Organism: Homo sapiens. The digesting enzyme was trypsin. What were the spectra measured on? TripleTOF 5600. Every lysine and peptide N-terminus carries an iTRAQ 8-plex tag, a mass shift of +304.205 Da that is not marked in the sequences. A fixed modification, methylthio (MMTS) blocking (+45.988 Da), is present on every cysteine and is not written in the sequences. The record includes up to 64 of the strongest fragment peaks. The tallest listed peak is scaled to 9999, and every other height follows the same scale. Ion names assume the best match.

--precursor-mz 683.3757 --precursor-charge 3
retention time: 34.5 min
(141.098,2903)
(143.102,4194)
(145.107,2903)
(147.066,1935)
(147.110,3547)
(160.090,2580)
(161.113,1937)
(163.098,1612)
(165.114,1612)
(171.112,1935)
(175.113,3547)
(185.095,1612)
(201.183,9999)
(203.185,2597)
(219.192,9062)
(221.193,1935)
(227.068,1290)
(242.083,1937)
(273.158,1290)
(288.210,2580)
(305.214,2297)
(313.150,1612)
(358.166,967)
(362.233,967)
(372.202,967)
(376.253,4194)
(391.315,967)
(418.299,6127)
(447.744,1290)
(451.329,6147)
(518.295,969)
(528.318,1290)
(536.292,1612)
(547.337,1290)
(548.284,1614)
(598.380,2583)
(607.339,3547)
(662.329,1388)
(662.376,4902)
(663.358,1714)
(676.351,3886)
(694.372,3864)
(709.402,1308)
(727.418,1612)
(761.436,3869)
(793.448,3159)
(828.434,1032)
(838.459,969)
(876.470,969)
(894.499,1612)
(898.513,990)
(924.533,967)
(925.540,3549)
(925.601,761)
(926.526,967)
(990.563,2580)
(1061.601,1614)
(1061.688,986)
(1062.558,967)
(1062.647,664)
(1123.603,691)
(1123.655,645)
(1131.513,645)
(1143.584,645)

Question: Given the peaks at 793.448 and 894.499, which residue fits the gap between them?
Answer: The gap comes to 101.051. The residue that fits is threonine (T), residue mass 101.048.

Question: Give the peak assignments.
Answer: 451.329 [y1], 676.351 [b5-H2O], 694.372 [b5], 925.540 [y5], 607.339 [b4], 793.448 [b6], 598.380 [y2], 305.214 [cleaved tag], 536.292 [b3], 727.418 [y3], 894.499 [b7], 518.295 [b3-H2O], 876.470 [b7-H2O], 1123.603 [b9]

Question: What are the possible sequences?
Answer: SSGASVTTQPTEFK
Assignment confidence: near certain
Alternatives: n/a